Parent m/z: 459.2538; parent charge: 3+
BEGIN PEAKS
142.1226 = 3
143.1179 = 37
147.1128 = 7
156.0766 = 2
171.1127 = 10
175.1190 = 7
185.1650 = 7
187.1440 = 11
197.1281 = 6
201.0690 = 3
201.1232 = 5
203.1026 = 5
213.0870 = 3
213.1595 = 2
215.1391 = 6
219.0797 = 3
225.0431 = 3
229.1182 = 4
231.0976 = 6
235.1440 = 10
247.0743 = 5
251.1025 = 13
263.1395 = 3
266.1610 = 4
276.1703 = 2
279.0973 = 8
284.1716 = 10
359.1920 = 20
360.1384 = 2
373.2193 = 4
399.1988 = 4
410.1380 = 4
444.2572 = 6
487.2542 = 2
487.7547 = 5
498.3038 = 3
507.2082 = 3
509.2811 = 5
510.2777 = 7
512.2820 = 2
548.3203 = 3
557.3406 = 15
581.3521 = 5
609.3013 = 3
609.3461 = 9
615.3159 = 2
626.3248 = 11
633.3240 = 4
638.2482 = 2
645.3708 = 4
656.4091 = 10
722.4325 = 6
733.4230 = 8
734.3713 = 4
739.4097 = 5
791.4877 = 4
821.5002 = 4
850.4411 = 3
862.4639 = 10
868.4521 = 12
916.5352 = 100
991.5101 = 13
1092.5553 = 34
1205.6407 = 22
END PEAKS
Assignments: a2+ (143.1179), y1+ (147.1128), b2+ (171.1127), y3+ (359.1920), internal TEE (360.1384), y8-H2O++ (487.2542), internal TEEF (507.2082), b9++ (509.2811), y6+ (733.4230), y7+ (862.4639), y8+ (991.5101), y9+ (1092.5553), y10+ (1205.6407)
Candidate: AVITEEFKVPDK (confident, 99%)
Formula: C63H102N14O20
Precursor mass error: +0.1 ppm
Explained intensity: 32%
Protein match: Far upstream element (FUSE) binding protein 3 (Fubp3, Q3TIX6)
Position in protein: 76-87
Residues whose order the peaks leave open: A1-V2, F7-V9, P10-D11

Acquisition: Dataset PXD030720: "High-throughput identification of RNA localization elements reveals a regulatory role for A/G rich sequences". This sample is of Mus musculus origin. Conditions of this sample: material: RNA pull-down eluate from differentiated neuronal cell lysate; extract: desthiobiotinylated RNA affinity purification. Digestion protease: trypsin. MS used: Q Exactive HF. Note that fragments of known charge are reported as if singly charged.